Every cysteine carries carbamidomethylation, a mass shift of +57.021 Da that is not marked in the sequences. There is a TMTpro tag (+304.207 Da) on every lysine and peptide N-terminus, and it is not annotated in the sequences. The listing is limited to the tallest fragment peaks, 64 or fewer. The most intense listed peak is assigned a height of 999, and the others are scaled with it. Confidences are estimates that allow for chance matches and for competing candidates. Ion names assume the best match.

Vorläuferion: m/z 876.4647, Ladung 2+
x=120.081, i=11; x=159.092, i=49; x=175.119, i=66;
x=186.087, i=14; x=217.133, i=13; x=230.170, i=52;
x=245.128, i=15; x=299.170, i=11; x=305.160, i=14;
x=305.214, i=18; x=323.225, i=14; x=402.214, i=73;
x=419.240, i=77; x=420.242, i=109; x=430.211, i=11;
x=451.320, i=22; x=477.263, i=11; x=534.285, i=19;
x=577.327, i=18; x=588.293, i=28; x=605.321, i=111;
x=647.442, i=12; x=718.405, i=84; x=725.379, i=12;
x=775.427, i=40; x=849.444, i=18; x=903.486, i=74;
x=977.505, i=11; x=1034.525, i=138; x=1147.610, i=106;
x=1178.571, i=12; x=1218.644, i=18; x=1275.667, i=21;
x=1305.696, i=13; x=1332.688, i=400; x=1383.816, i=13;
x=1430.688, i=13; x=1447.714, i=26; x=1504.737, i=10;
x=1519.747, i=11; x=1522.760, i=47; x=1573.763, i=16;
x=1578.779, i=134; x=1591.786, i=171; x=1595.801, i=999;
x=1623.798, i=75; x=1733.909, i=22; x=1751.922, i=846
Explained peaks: imm F = 120.081, imm W = 159.092, y1 = 175.119, internal-GGA = 186.087, internal-IGQ = 299.170, y2-17 = 305.160, cleaved tag = 305.214, y3-17 = 402.214, y3 = 419.240, b1 = 420.242, internal-IGQM = 430.211, b2 = 477.263, b3 = 534.285, a4 = 577.327, y4-17 = 588.293, b4 = 605.321, b5 = 718.405, b6 = 775.427, y6 = 849.444, b7 = 903.486, y7 = 977.505, b8 = 1034.525, b9 = 1147.610, y10 = 1218.644, y11 = 1275.667, y12 = 1332.688, precursor = 1751.922
What it could be: {"DGGAIGQMLWPFR": "confident"}
Molecular formula: C74[13C]7H123N19[15N]2O20S
Monoisotopic mass: 1750.9150 Da
Mass error: -0.1 ppm
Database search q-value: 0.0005
From protein: Epimerase family protein SDR39U1 (SDR39U1, A0A9F2R8B3)
Location: 164-176
Protein's organism: Python bivittatus
Neutral mass: 1750.915 Da
Order taken from the database: P11-F12

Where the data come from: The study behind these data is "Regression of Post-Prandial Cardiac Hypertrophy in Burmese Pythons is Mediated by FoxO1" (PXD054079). Organism of origin: Python bivittatus. Sample conditions: material: heart ventricle tissue; mixed: pooled feeding timepoints (TMT multiplex). Digestion was done with trypsin. Measured on Q Exactive HF-X. Fragments with a clear isotope pattern were recalculated as singly charged ions.